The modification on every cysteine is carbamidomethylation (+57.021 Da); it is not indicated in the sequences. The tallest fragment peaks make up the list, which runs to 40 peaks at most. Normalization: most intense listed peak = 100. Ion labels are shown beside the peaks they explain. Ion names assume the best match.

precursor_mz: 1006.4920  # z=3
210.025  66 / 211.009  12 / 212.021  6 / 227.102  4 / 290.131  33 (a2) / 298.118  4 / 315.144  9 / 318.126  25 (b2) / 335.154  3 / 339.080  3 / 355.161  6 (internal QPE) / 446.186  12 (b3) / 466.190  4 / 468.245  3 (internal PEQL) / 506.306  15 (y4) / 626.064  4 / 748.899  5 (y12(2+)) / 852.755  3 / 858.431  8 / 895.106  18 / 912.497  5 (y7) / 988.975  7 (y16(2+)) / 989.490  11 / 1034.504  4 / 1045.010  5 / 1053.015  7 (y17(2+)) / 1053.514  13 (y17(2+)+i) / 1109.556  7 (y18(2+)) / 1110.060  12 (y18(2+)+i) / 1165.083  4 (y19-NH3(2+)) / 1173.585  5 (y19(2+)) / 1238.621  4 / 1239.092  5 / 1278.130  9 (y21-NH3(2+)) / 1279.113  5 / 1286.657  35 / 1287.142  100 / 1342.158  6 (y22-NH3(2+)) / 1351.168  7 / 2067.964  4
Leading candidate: MWQPEQLQTTYDAIREDKYDAFIR
P(correct): 90%
Also possible: none close
Mods: none | Mass error: +5.1 ppm | Residues whose order the peaks leave open: M1-W2, P4-E5, T9-D12, A13-D17, K18-D20, A21-R24

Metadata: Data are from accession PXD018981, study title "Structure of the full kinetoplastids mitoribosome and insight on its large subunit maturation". Species in the dataset: Leishmania tarentolae and Trypanosoma cruzi cruzi. Protein digestion was performed with trypsin. Recorded on Q Exactive.